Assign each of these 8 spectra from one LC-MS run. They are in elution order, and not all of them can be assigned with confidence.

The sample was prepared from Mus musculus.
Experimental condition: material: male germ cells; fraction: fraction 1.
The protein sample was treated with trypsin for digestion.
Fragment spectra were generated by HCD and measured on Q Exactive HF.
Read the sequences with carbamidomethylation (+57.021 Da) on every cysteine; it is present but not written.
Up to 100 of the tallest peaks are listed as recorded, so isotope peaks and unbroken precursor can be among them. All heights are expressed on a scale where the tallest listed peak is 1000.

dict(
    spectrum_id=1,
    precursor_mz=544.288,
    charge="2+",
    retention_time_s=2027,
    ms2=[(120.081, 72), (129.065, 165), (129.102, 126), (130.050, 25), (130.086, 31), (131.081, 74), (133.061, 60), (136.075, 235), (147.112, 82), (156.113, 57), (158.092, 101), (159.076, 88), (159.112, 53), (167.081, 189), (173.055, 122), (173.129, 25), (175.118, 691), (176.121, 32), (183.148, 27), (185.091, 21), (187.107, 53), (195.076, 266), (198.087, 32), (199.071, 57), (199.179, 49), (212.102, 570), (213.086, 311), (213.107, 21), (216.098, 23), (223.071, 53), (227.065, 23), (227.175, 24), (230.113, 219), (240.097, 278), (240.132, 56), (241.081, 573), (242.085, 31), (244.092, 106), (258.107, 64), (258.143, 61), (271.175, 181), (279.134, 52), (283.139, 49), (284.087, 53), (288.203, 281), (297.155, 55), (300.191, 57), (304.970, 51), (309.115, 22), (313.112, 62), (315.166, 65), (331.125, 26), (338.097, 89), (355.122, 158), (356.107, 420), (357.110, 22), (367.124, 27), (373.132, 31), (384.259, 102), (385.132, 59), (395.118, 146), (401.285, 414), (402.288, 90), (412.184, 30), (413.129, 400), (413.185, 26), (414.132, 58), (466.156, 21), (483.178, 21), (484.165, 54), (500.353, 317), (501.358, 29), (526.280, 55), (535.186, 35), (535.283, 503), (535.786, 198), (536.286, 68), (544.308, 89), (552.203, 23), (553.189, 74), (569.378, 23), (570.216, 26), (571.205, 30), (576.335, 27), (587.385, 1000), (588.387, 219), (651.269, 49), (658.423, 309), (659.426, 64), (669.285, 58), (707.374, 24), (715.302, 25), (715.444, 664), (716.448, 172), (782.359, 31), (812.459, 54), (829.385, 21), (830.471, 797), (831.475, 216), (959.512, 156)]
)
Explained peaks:
ion	m/z
y1 +R	175.118
y2 +L	288.203
y7	830.471
y8 +E	959.512
b2 +QE	258.107
y1-17	158.092
y2-17	271.175
y7-18	812.459
b2-18	240.097
b2-17	241.081
b7-18	782.359
a2	230.113
precursor-18^2+	535.283
y1 M+1	176.121
b2-17 M+1	242.085
precursor-18^2+ M+1	535.786
precursor-18^2+ M+2	536.286
y7 M+1	831.475
ID: QEKIEGDLR
Chance of being right: 30%

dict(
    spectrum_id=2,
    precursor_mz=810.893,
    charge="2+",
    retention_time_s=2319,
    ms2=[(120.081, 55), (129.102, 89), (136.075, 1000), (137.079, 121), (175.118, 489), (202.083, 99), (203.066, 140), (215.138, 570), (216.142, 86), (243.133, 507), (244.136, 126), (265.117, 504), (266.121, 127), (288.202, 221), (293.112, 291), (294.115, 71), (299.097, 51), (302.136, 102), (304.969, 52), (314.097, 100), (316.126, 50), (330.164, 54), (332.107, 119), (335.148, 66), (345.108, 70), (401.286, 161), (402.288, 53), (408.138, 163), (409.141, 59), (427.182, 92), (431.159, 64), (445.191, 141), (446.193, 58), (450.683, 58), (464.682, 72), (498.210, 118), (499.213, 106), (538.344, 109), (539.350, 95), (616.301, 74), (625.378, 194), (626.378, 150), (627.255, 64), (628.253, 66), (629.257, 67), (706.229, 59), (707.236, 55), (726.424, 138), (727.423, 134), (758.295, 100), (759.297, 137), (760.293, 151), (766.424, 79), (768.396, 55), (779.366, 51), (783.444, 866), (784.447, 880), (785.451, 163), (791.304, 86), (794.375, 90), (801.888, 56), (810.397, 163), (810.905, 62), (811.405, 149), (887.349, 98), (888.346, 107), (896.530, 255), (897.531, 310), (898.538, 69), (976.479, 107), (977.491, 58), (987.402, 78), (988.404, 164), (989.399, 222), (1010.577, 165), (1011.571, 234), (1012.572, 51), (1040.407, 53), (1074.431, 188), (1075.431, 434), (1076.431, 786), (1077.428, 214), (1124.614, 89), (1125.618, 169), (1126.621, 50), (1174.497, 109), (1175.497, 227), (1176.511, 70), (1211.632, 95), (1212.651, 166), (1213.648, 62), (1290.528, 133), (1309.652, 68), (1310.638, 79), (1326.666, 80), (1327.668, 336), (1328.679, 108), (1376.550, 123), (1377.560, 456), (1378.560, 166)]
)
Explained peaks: none
ID: none found
Part of the spectrum fits: YEDSNNLGTSHLLR/2 at m/z 809.89, with y1 175.118, y2 288.202, b2 293.112, y3 401.286, b3 408.138, y4 538.344, y5 625.378, y6 726.424, y7 783.444, y8 896.530, y9 1010.577, y10 1124.614

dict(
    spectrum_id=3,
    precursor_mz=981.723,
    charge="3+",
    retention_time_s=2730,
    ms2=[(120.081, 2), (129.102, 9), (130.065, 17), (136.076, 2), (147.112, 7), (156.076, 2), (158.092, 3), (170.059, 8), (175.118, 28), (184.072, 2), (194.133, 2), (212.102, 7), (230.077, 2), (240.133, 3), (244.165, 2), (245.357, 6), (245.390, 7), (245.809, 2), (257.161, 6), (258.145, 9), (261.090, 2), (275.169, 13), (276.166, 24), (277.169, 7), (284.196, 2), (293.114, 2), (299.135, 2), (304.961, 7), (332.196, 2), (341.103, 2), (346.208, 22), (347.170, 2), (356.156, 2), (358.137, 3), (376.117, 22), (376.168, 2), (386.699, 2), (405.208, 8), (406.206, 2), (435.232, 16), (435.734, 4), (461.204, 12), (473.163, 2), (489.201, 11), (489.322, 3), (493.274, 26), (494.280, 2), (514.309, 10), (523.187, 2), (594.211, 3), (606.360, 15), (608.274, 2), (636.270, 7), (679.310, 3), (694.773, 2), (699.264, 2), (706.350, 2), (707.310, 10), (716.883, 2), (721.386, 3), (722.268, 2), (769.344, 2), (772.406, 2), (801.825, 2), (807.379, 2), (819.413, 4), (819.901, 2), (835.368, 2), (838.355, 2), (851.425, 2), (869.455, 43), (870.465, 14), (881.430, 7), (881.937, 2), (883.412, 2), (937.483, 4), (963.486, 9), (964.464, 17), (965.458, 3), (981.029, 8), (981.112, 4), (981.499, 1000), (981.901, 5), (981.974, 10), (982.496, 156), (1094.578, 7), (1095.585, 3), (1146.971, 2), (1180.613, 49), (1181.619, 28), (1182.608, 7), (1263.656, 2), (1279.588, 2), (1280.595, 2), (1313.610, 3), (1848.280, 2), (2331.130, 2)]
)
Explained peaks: none
ID: not identified

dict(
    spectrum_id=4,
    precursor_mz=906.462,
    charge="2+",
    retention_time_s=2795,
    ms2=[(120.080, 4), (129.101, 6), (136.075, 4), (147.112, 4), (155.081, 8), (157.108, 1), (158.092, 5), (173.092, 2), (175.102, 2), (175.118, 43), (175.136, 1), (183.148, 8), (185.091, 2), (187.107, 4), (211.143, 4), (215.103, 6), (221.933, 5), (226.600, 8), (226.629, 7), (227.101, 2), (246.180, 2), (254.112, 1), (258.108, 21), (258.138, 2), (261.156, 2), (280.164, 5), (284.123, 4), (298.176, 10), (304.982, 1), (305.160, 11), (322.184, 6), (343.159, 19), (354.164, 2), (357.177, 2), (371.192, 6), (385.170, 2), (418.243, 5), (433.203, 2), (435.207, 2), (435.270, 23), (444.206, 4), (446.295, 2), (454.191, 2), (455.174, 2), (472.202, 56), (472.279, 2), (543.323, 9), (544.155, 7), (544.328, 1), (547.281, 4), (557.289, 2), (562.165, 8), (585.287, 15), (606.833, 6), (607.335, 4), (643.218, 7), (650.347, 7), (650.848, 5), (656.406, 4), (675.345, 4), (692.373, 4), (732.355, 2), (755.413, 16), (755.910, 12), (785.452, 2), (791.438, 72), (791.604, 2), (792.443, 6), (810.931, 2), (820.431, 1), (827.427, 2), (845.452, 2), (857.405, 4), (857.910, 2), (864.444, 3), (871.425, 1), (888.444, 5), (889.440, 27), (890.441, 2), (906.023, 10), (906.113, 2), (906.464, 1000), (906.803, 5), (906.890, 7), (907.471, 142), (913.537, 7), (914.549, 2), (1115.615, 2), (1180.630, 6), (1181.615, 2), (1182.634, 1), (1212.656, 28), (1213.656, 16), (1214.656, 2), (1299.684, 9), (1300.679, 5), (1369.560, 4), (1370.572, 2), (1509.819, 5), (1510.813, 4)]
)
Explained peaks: none
ID: no reliable match

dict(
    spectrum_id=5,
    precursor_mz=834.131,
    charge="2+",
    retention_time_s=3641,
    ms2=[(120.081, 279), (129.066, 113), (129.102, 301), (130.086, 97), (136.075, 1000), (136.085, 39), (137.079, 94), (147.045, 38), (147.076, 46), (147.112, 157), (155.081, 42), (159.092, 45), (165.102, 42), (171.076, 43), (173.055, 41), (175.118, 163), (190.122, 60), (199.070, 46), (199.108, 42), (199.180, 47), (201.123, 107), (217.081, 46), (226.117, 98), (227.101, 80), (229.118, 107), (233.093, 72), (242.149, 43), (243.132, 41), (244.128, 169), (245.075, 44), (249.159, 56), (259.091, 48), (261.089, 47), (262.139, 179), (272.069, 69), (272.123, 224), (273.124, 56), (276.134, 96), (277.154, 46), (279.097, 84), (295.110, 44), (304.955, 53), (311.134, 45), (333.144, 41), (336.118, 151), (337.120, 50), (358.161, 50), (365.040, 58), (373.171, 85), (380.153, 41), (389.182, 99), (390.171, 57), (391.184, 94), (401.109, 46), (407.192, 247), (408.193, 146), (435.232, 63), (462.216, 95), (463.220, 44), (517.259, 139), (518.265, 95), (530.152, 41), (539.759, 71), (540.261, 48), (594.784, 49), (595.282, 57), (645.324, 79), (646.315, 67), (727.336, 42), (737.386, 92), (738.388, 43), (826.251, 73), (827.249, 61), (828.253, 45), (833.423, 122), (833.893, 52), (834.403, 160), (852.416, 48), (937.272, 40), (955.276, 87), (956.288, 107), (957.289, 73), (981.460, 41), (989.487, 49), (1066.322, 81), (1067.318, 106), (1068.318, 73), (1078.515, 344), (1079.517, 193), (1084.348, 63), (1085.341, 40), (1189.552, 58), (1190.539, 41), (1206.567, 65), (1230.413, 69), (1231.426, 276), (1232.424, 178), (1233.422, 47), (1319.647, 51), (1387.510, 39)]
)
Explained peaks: none
ID: no reliable match

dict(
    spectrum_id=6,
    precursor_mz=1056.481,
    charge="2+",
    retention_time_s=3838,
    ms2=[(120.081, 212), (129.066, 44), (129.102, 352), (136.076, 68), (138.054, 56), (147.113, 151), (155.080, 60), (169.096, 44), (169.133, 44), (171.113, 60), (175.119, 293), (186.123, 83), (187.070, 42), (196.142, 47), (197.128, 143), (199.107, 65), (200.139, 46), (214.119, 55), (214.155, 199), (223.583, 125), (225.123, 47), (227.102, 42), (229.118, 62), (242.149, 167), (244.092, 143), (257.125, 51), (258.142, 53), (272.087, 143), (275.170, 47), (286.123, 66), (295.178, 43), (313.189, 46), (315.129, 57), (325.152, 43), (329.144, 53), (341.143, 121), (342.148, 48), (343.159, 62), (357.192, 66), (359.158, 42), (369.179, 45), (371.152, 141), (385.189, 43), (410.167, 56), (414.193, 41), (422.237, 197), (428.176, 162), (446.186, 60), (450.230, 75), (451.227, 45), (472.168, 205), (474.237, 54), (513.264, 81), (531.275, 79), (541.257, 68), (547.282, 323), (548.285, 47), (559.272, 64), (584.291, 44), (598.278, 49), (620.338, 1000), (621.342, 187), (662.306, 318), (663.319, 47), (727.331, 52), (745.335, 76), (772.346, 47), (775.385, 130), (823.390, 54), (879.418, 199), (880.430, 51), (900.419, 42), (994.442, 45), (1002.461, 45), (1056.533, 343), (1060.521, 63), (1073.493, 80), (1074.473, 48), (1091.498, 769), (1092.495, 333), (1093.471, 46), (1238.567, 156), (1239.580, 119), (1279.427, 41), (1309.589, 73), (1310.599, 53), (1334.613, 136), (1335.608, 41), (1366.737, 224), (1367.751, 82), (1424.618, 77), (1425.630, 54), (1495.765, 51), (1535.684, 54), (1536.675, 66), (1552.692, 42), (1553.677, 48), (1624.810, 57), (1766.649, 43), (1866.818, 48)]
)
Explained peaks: none
ID: unknown

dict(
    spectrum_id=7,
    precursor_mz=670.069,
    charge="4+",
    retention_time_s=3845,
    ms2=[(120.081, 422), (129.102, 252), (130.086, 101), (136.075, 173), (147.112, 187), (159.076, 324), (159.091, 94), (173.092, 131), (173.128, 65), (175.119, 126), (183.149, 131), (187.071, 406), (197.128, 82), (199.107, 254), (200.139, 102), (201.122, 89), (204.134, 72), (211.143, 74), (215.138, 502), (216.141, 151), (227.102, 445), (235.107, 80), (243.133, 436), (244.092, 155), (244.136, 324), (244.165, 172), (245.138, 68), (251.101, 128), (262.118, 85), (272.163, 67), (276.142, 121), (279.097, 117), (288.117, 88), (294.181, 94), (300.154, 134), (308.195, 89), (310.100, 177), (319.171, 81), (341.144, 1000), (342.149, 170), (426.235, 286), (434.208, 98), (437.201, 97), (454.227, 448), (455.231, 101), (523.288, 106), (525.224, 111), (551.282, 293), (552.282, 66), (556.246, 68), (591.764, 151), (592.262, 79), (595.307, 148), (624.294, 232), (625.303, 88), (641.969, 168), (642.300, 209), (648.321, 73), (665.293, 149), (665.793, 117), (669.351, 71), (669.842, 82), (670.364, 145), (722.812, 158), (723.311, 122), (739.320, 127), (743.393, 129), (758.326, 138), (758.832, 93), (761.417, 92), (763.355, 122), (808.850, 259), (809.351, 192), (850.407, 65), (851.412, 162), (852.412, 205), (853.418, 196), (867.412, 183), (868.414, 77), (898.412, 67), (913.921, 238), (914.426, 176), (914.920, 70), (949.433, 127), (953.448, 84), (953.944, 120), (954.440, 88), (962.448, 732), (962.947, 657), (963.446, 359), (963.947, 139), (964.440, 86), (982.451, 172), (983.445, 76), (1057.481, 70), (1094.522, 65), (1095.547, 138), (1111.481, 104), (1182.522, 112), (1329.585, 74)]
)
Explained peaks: none
ID: unknown

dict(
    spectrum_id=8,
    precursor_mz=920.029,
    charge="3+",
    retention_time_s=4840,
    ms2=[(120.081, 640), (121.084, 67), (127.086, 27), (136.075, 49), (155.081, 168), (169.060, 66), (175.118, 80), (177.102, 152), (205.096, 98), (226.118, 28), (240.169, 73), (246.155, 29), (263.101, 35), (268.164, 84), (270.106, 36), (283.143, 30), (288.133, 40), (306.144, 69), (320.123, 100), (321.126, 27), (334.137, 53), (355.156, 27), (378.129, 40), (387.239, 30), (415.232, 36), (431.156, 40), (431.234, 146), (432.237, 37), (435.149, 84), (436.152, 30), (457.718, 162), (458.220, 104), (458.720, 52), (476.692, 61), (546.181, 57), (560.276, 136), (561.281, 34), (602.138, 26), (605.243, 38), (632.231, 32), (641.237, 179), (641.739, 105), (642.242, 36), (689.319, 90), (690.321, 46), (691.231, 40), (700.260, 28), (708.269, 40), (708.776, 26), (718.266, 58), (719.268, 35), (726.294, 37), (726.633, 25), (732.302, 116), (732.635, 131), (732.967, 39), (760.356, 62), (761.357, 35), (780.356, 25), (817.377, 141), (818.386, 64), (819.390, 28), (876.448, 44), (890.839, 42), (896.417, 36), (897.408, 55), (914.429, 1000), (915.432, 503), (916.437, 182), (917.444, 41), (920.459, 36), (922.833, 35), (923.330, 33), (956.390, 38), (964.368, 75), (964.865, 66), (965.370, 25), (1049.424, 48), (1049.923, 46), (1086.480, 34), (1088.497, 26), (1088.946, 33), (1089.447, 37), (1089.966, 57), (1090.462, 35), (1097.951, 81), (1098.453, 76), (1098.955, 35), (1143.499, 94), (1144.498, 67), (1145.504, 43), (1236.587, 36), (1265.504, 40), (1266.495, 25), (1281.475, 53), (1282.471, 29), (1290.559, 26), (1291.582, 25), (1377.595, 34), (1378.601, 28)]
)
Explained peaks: none
ID: no confident match